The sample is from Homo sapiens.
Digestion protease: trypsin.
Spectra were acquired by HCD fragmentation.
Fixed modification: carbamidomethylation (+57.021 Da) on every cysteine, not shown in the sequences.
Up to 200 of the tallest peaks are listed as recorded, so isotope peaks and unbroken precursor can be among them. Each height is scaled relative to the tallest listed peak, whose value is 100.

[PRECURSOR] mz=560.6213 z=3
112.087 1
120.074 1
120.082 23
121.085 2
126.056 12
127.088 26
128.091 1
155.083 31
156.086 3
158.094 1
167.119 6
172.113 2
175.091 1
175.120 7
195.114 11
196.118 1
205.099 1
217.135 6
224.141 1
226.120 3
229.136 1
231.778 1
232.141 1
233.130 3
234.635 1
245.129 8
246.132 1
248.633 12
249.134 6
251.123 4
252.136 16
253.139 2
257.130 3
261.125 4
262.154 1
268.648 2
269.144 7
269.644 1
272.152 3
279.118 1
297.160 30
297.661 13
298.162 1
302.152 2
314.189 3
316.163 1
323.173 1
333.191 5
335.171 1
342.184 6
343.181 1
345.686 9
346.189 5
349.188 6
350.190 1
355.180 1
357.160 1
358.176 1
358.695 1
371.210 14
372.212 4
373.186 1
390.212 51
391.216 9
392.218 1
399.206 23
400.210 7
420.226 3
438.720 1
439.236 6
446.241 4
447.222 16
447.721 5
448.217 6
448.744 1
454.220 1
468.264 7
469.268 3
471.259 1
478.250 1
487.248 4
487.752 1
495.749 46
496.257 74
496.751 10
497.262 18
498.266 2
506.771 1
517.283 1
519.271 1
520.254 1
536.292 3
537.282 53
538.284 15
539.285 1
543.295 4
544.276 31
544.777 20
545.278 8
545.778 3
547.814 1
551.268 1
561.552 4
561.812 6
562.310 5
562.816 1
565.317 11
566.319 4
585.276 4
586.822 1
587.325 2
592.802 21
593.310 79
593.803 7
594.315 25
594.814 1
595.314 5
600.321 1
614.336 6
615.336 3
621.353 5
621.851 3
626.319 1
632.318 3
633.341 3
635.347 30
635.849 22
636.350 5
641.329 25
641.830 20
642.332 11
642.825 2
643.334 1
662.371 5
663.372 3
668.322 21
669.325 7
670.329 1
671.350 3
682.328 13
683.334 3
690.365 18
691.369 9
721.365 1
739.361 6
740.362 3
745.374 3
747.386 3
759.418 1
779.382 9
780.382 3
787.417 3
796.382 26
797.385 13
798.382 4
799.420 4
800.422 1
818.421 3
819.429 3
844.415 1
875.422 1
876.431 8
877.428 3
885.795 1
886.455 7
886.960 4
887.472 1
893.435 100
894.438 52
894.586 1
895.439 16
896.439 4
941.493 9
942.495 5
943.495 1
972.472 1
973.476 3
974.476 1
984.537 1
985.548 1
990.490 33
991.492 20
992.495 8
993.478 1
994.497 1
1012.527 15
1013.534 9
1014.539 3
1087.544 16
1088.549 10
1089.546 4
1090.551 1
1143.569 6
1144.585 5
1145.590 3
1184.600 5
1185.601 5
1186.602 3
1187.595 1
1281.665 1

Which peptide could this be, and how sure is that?
* GPPFPPPPPGAMFGASR - highly likely, 85%
* PGPFPPPPPGAMFGASR - less likely, 10%
Two adjacent residues could be the other way round.

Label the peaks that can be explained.
112.087 → immonium R-17
120.082 → immonium F
121.085 → immonium F iso1
127.088 → a2
128.091 → a2 iso1
155.083 → b2
156.086 → b2 iso1
158.094 → y1-17
167.119 → internal PP-28
175.120 → y1
195.114 → internal PP
196.118 → internal PP iso1
205.099 → internal FG
224.141 → a3
226.120 → internal PGA
245.129 → y2-17
246.132 → y2-17 iso1
251.123 → internal MF-28
252.136 → b3
253.139 → b3 iso1
262.154 → y2
269.144 → y5^2
269.644 → y5^2 iso1
279.118 → internal MF
316.163 → y3-17
323.173 → internal PPGA
333.191 → y3
342.184 → internal PPF
349.188 → internal PPPG
350.190 → internal PPPG iso1
357.160 → internal PGAM
371.210 → a4
372.212 → a4 iso1
373.186 → y4-17
390.212 → y4
391.216 → y4 iso1
392.218 → y4 iso2
399.206 → b4
400.210 → b4 iso1
420.226 → internal PPPGA
439.236 → internal PPFP
446.241 → internal PPPPG
447.222 → y9^2
447.721 → y9^2 iso1
468.264 → a5
469.268 → a5 iso1
478.250 → b5-18
495.749 → y10^2
496.257 → b5
497.262 → b5 iso1
498.266 → b5 iso2
517.283 → internal PPPPGA
519.271 → y5-18
520.254 → y5-17
536.292 → internal PPFPP
537.282 → y5
538.284 → y5 iso1
539.285 → y5 iso2
543.295 → internal PPPPPG
544.276 → y11^2
544.777 → y11^2 iso1
545.278 → y11^2 iso2
545.778 → y11^2 iso3
551.268 → internal PPPGAM
565.317 → a6
566.319 → a6 iso1
592.802 → y12^2
593.310 → b6
594.315 → b6 iso1
595.314 → b6 iso2
632.318 → y13-18^2
633.341 → internal PPFPPP
641.329 → y13^2
641.830 → y13^2 iso1
642.332 → y13^2 iso2
662.371 → a7
663.372 → a7 iso1
668.322 → y6
669.325 → y6 iso1
670.329 → y6 iso2
690.365 → b7
691.369 → b7 iso1
739.361 → y7
740.362 → y7 iso1
787.417 → b8
796.382 → y8
797.385 → y8 iso1
798.382 → y8 iso2
875.422 → y9-18
893.435 → y9
894.438 → y9 iso1
895.439 → y9 iso2
896.439 → y9 iso3
941.493 → b10
942.495 → b10 iso1
943.495 → b10 iso2
972.472 → y10-18
984.537 → a11
985.548 → a11 iso1
990.490 → y10
991.492 → y10 iso1
992.495 → y10 iso2
1012.527 → b11
1013.534 → b11 iso1
1014.539 → b11 iso2
1087.544 → y11
1088.549 → y11 iso1
1089.546 → y11 iso2
1090.551 → y11 iso3
1143.569 → b12
1184.600 → y12
1185.601 → y12 iso1
1186.602 → y12 iso2
1187.595 → y12 iso3

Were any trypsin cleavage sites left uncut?
The peptide contains none.

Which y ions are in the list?
y1, y2, y3, y4, y5, y6, y7, y8, y9, y10, y11, y12 and y13.

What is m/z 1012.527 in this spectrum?
m/z 1012.527 is due to b11, that is, the first 11 residues (GPPFPPPPPGA), charge 1+.

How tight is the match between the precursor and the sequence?
Error in ppm: +7.8 (calculated m/z 560.6169).